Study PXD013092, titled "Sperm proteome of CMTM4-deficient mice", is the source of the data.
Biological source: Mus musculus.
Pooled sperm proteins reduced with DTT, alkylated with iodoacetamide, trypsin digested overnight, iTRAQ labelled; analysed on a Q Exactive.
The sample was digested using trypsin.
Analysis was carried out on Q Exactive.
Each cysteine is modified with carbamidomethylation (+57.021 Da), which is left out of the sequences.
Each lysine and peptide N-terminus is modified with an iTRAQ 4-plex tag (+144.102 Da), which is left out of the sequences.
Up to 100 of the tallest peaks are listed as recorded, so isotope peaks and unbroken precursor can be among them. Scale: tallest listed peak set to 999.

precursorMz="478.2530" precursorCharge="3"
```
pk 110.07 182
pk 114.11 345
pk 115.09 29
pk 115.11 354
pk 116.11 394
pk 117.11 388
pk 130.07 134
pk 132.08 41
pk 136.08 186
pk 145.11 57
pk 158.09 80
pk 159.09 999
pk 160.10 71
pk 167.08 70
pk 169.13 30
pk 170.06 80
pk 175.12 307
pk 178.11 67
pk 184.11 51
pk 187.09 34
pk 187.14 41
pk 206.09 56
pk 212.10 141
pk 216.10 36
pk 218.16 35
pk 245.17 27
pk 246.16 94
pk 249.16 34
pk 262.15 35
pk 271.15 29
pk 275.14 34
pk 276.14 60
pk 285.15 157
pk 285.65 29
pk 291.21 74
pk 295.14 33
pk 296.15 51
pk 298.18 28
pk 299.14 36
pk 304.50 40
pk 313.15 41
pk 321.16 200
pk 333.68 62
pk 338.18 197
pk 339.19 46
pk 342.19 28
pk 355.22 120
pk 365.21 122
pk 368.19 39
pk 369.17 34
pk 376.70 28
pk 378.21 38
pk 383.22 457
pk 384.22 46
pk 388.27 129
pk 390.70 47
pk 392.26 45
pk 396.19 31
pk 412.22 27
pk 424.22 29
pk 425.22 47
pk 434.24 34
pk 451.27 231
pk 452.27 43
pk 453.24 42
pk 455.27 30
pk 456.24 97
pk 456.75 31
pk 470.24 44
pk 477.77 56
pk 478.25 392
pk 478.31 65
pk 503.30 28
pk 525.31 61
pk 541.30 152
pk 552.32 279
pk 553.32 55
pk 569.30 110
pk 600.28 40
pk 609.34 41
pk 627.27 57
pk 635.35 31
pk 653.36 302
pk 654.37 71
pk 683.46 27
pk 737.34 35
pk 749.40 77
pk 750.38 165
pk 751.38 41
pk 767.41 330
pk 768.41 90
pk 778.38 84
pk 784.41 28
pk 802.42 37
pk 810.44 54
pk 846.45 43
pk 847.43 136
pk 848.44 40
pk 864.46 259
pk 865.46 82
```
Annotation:
* 175.12 = y1 +R
* 338.18 = y2 +Y
* 451.27 = y3 +I
* 552.32 = y4 +T
* 653.36 = y5 +T
* 767.41 = y6 +N
* 864.46 = y7 +P
* 246.16 = b1 +T
* 383.22 = b2 +H
* 569.30 = b3 +W
* 285.15 = b3²⁺
* 333.68 = b4²⁺ +P
* 390.70 = b5²⁺ +N
* 158.09 = y1-NH3
* 321.16 = y2-NH3
* 434.24 = y3-NH3
* 635.35 = y5-H2O
* 749.40 = y6-H2O
* 750.38 = y6-NH3
* 846.45 = y7-H2O
* 847.43 = y7-NH3
* 424.22 = y7-NH3²⁺
* 365.21 = b2-H2O
* 276.14 = b3-H2O²⁺
* 218.16 = a1
* 355.22 = a2
* 541.30 = a3
* 184.11 = internal PN-CO
* 212.10 = internal PN
* 216.10 = internal NT
* 295.14 = internal PNT-H2O
* 313.15 = internal PNT
* 110.07 = imm(H)
* 136.08 = imm(Y)
* 159.09 = imm(W)
* 145.11 = whole tag
* 114.11 = reporter ion
* 115.11 = reporter ion
* 116.11 = reporter ion
* 117.11 = reporter ion
* 160.10 = imm(W) 13C
* 285.65 = b3²⁺ 13C
* 339.19 = y2 13C
* 384.22 = b2 13C
* 452.27 = y3 13C
* 553.32 = y4 13C
* 654.37 = y5 13C
* 751.38 = y6-NH3 13C
* 768.41 = y6 13C
* 848.44 = y7-NH3 13C
* 865.46 = y7 13C
Leading candidate: THWPNTTIYR
Assignment confidence: 0.99
Formula: C63[13C]3H97N18[15N]O17; Precursor error: -0.6 ppm; Explained intensity: 75%; Bonds covered: 9 of 9; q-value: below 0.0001; Protein: Ciliary microtubule inner protein 2A (Cimip2a, Q9D4K5); Position in protein: 268-277; Protein's organism: Mus musculus; Measured neutral mass: 1431.737 Da; Stretches of unproven order: none